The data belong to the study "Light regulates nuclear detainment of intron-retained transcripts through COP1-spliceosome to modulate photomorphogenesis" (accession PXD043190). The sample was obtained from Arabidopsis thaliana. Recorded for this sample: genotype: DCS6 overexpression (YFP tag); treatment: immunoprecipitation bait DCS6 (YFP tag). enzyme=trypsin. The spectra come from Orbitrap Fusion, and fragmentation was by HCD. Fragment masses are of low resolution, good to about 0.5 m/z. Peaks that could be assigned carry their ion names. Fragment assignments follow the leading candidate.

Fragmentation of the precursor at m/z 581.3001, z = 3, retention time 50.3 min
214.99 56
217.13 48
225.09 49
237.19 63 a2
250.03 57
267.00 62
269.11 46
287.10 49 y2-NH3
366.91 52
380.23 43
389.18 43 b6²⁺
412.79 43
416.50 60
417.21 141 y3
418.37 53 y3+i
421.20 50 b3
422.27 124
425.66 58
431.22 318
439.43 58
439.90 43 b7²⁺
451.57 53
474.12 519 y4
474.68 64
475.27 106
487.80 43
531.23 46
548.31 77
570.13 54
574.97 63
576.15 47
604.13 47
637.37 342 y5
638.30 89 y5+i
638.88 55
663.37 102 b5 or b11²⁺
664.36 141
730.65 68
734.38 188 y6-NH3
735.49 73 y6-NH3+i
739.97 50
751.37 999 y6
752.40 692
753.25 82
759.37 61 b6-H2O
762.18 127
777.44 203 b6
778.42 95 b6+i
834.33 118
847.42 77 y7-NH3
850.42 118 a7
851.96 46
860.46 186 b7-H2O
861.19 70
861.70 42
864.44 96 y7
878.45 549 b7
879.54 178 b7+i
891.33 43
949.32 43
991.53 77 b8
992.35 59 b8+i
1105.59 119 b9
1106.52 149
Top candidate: TYRLENTLNYGLER (0.99)
Chemical formula: C76H120N22O25 | Precursor mass error: -0.6 ppm | Intensity explained: 57% | Peptide ends: one end was not made by the enzyme | Stretches of unproven order: T1-R3, L4-N6, L12-R14